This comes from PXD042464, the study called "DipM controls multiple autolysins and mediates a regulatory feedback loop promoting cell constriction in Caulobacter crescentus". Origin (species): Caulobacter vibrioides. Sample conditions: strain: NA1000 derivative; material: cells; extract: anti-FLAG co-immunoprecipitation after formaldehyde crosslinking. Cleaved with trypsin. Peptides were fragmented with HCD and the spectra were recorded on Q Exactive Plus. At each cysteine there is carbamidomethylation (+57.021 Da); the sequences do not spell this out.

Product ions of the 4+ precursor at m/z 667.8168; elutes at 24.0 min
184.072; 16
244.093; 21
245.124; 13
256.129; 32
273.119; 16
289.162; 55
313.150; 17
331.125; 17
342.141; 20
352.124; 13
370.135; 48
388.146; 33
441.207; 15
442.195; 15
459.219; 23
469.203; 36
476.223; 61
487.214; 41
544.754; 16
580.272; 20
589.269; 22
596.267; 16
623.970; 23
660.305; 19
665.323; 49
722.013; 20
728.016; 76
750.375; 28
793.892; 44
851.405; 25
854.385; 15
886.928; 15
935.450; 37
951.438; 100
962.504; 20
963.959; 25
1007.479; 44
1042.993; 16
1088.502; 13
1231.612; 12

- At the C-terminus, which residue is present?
  It is arginine (R).

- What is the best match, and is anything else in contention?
  GSGADVPASGPADSGLGLAHPGHAGAGDGGR
Probability: 99%

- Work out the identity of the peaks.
  y11 951.438
y25(3+) 728.016
y11(2+) 476.223
y3 289.162
y15(2+) 665.323
b5-H2O 370.135
y23(2+) 1007.479
y18(2+) 793.892
b6 487.214
y21(2+) 935.450
b6-H2O 469.203
b5 388.146
PAS internal 256.129
y17(2+) 750.375
y19(2+) 851.405
y22(2+) 963.959
a6 459.219
y21(3+) 623.970
y7 589.269
GAD internal 244.093
y13(2+) 580.272
y8 660.305
PASG internal 313.150
SGAD internal 331.125
b4 273.119
y12(2+) 544.754
b3-H2O 184.072
y24(2+) 1042.993
y20(2+) 886.928
y10 854.385
a4 245.124
y12 1088.502